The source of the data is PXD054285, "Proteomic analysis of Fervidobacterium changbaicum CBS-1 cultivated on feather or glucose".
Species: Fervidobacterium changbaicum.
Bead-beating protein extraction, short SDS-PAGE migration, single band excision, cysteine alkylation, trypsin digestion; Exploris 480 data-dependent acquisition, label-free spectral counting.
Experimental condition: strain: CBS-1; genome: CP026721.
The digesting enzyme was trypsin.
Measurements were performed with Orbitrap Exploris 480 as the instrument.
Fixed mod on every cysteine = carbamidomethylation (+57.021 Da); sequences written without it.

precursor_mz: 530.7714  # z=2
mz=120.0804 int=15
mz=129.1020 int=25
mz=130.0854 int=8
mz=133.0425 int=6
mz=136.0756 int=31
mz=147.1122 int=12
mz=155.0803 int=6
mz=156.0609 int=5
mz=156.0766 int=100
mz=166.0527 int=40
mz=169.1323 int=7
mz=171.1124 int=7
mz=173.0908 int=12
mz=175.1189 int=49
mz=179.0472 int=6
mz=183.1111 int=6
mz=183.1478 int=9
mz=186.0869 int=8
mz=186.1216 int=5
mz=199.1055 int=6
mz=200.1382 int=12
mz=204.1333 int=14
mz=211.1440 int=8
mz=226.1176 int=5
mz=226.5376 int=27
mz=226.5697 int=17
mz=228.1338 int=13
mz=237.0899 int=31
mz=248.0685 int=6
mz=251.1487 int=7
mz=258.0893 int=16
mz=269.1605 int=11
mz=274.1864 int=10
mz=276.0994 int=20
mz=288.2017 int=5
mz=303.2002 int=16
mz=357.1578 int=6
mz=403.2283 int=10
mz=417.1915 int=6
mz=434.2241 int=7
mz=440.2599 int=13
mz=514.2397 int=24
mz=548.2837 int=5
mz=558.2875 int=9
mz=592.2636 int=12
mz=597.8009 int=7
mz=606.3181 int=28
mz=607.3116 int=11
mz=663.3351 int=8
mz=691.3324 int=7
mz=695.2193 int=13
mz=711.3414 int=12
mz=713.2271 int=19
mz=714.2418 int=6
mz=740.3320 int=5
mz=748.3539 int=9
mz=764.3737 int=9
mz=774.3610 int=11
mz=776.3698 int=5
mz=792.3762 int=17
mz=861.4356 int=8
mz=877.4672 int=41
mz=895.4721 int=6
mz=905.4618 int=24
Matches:
  RAGCFVTLH (prob. 99%)
Molecular formula: C46H73N15O12S
Backbone bonds with an ion: 5 of 8
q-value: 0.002
Protein: AmmeMemoRadiSam system protein A (CBS1_07290, A0ABX5QSQ1)
Assigned peaks:
- 120.0804: imm F
- 133.0425: imm C(cam)
- 156.0766: y1
- 251.1487: y2-H2O
- 269.1605: y2
- 592.2636: b5
- 663.3351: a6
- 691.3324: b6
- 774.3610: b7-H2O
- 776.3698: y6
- 792.3762: b7
- 877.4672: a8
- 905.4618: b8